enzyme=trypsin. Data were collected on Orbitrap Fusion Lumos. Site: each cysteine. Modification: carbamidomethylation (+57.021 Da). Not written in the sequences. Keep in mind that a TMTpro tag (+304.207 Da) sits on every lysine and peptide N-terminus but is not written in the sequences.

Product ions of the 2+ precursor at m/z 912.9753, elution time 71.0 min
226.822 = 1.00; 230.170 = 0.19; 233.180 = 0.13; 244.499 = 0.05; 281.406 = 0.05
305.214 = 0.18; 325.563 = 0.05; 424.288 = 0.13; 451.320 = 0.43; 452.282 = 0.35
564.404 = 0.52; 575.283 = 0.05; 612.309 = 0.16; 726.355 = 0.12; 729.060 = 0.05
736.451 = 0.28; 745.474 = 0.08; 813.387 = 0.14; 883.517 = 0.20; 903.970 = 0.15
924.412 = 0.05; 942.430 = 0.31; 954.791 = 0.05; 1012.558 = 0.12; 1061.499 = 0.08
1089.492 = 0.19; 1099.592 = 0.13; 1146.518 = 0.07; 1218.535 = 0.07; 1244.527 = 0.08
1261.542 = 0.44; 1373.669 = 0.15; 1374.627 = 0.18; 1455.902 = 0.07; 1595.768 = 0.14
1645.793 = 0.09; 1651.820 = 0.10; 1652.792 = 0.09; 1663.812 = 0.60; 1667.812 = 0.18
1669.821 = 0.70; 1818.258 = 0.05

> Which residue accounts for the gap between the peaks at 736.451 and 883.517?
Gap: 147.066 | Match: phenylalanine (F) | Residue mass: 147.068

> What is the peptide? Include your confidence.
FCNSEFGDLK
Est. probability: 99%

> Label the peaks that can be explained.
m/z 305.214: tag ion
m/z 424.288: a1
m/z 451.320: y1
m/z 452.282: b1
m/z 564.404: y2
m/z 612.309: b2
m/z 726.355: b3
m/z 736.451: y4
m/z 813.387: b4
m/z 883.517: y5
m/z 903.970: precursor-H2O++
m/z 924.412: b5-H2O
m/z 942.430: b5
m/z 1012.558: y6
m/z 1061.499: a6
m/z 1089.492: b6
m/z 1099.592: y7
m/z 1146.518: b7
m/z 1244.527: b8-NH3
m/z 1261.542: b8
m/z 1373.669: y9
m/z 1374.627: b9

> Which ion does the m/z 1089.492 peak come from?
m/z 1089.492 represents b6, namely the first 6 residues (FCNSEF), charge 1+.

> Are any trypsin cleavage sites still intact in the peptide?
No site was missed.

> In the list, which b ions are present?
b1, b2, b3, b4, b5, b6, b7, b8 and b9.

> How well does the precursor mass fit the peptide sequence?
The calculated m/z comes out at 912.9759, for an error of -0.7 ppm.